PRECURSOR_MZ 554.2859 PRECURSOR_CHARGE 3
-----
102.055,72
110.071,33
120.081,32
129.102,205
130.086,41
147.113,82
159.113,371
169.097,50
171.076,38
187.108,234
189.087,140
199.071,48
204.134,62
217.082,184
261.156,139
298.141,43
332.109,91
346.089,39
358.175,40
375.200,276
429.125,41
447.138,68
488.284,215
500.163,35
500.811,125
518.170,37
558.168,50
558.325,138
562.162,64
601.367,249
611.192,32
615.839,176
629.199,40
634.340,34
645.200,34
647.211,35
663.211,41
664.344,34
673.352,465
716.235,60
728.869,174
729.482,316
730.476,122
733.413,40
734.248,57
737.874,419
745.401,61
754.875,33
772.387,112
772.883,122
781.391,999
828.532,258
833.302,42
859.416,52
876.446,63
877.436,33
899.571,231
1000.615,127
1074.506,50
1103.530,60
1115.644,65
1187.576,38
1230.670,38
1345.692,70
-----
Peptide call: VSEDDDTAVKIINGGK
Confidence in the match: toss-up
Other candidates: VSEDDDTAVKLINGGK - toss-up
Leucine and isoleucine cannot be told apart here.
Measured neutral mass: 1659.836 Da
Peak annotations (top candidate): 102.055 [imm E], 129.102 [y1-H2O], 130.086 [y1-NH3], 147.113 [y1], 159.113 [a2], 169.097 [b2-H2O], 187.108 [b2], 189.087 [int(SE-CO)], 199.071 [int(SE-H2O)], 204.134 [y2], 217.082 [int(SE)], 261.156 [y3], 298.141 [b3-H2O], 332.109 [int(SED)], 346.089 [int(DDD)], 358.175 [y4-NH3], 375.200 [y4], 447.138 [int(SEDD)], 488.284 [y5], 500.811 [y10²⁺], 558.325 [y11²⁺], 601.367 [y6], 615.839 [y12²⁺], 664.344 [y13-H2O²⁺], 673.352 [y13²⁺], 728.869 [y14-H2O²⁺], 737.874 [y14²⁺], 772.387 [y15-H2O²⁺], 772.883 [y15-NH3²⁺], 781.391 [y15²⁺], 828.532 [y8], 899.571 [y9], 1000.615 [y10], 1115.644 [y11], 1230.670 [y12], 1345.692 [y13]

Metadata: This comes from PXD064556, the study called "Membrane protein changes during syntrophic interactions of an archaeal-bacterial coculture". Species in the dataset: Nitratidesulfovibrio vulgaris str. Hildenborough and Methanococcus maripaludis S2. Experimental condition: treatment: monoculture; material: whole cells; medium: CCMA medium, anaerobic, 37 °C; time: stationary phase. Proteins were subjected to digestion with trypsin. Mass spectrometer: Orbitrap Exploris 480. Fragmentation method: HCD.